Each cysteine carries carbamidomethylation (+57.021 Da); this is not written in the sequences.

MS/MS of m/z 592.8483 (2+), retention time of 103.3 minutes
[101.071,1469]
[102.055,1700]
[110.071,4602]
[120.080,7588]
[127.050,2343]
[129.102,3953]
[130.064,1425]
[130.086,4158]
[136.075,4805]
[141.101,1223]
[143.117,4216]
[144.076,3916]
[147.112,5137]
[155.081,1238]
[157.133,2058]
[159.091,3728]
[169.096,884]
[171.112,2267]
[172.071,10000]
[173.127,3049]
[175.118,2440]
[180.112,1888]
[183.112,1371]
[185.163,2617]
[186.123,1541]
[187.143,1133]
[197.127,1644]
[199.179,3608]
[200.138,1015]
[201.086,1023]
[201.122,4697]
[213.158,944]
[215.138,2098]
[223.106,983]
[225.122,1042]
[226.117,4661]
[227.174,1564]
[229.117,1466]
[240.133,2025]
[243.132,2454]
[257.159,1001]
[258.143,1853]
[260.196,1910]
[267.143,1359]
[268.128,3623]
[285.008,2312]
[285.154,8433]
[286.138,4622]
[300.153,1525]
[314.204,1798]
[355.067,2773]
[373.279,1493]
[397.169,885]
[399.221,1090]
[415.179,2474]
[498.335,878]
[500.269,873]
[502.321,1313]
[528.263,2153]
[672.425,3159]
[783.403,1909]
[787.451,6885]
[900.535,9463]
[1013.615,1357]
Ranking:
1. NGLLDGLELIK (0.99)
Modifications: none
Explained intensity: 45%
Backbone bonds with an ion: 8 of 10
Observed mass: 1183.682 Da
Matched peaks: {"102.055": "imm(E)", "129.102": "y(1)-H2O+", "130.086": "y(1)-NH3+", "144.076": "a(2)+", "147.112": "y(1)+", "172.071": "b(2)+", "257.159": "a(3)+", "260.196": "y(2)+", "267.143": "b(3)-H2O+", "268.128": "b(3)-NH3+", "285.154": "b(3)+", "286.138": "internal-LDG", "300.153": "internal-GLE", "373.279": "y(3)+", "399.221": "internal-GLLD", "415.179": "internal-DGLE", "502.321": "y(4)+", "672.425": "y(6)+", "787.451": "y(7)+", "900.535": "y(8)+", "1013.615": "y(9)+"}

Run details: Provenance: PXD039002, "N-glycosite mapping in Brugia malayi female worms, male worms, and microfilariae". Taxon: Brugia malayi. Worm lysis in SDS/DTT, FASP trypsin digestion, optional Fbs1-GYR N-glycopeptide enrichment, PNGase F deglycosylation in 18O water; nanoLC C18 (Aurora 25 cm) 180 min gradient, Q Exactive, top-10 stepped-energy HCD, technical triplicates. Conditions of this sample: material: microfilariae; time: microfilariae; treatment: PNGase F deglycosylation in 18O water; extract: total tryptic peptides (no enrichment). Protein digestion was performed with trypsin. Run on Q Exactive, fragmented with HCD.